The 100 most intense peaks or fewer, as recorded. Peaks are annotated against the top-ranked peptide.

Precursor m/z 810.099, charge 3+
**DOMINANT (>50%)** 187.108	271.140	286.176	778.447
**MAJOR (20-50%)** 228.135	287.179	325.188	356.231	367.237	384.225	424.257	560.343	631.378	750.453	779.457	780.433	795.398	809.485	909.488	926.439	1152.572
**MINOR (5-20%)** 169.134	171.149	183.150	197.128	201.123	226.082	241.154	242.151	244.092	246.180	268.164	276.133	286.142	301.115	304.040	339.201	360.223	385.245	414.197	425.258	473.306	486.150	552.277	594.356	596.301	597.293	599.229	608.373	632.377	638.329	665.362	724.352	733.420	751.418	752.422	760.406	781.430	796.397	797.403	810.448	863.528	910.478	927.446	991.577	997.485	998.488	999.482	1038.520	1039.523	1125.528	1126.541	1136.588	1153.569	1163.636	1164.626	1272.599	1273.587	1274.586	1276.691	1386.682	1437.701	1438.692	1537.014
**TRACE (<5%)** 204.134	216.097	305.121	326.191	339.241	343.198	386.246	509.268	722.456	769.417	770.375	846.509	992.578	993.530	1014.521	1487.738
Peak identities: 246.180 y2 +VK, 360.223 y3 +N, 473.306 y4 +L, 560.343 y5 +S, 631.378 y6 +A, 778.447 y7 +F, 909.488 y8 +M, 1038.520 y9 +E, 1152.572 y10 +N, 1437.701 y13 +GDI, 1136.588 y21(2+), 271.140 b3 +VGN, 384.225 b4 +L, 594.356 b6 +PL, 750.453 b8 +GV, 863.528 b9 +I, 991.577 b10 +Q, 1163.636 b12 +GD, 343.198 y3-NH3, 1014.521 y19-NH3(2+), 733.420 b8-NH3, 846.509 b9-NH3, 722.456 a8, 268.164 PLG internal, 301.115 QGD internal, 325.188 NLP internal, 414.197 IQGD internal, 608.373 PLGVIQ internal, 326.191 NLP internal M+1, 632.377 y6 M+1, 779.457 y7 M+1, 992.578 b10 M+1, 1039.523 y9 M+1, 1153.569 y10 M+1, 1438.692 y13 M+1
Top hit: VGNLPLGVIQGDINEMFASLNVK
Reliability: 99%
Modifications: none; Formula: C108H178N28O33S; Calculated monoisotopic mass: 2427.2832 Da; Explained intensity: 40%; Cleavages seen: 17 of 22; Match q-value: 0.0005; Source protein: RRM domain-containing protein (PSYICH_LOCUS8909, A0A9P0D034); Protein positions: 46-68; Precursor neutral mass: 2427.275 Da; Peptide ends: one end was not made by the enzyme; Order not shown by the fragments: V1-G2, P5-L6, G7-V8, G11-D12, V22-K23

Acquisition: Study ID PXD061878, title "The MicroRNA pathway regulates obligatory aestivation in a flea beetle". The sample was taken from Psylliodes chrysocephalus. Sample details: material: whole body, adult females (pool of 4). Digestion protease: trypsin. Note that the data were acquired on Q Exactive with HCD fragmentation.